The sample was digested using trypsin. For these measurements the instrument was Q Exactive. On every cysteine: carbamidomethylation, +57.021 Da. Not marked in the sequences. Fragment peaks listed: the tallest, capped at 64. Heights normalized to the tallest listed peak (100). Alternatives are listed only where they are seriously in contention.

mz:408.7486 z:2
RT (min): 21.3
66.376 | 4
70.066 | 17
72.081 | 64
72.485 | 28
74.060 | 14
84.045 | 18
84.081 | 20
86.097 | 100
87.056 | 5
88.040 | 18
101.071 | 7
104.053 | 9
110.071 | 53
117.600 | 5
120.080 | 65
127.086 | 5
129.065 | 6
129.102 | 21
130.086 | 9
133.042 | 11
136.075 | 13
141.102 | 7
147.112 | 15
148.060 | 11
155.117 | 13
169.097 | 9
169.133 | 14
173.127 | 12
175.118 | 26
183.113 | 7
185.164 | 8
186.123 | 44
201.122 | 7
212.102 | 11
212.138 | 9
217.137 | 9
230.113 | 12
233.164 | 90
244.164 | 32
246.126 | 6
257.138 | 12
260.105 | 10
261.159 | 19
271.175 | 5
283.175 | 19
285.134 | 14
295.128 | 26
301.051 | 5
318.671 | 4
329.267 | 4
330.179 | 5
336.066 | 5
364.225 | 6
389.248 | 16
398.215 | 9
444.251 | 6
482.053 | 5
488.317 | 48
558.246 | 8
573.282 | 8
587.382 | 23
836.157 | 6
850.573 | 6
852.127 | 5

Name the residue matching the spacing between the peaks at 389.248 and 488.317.
Observed difference: 99.069. Matching residue: valine (V). Residue mass: 99.068.

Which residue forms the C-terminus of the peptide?
That is arginine (R).

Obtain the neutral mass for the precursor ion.
Evaluating 2 × (m/z − 1.00728) gives 815.483 Da.

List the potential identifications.
  AGTVVTLR (confidence 99%)

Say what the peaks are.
{"86.097": "imm L/I", "72.081": "imm V", "488.317": "y4", "175.118": "y1", "587.382": "y5", "389.248": "y3", "74.060": "imm T", "230.113": "b3", "212.102": "b3-H2O", "101.071": "a2", "364.225": "y7-H2O²⁺", "129.065": "b2", "271.175": "y2-NH3"}

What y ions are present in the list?
y1, y3, y4 and y5.

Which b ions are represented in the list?
b2 and b3.

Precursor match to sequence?
theoretical_mz=408.7505; error=-4.7 ppm.

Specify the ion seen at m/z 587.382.
The peak at m/z 587.382 belongs to y5, i.e. the last 5 residues (VVTLR), charge 1+.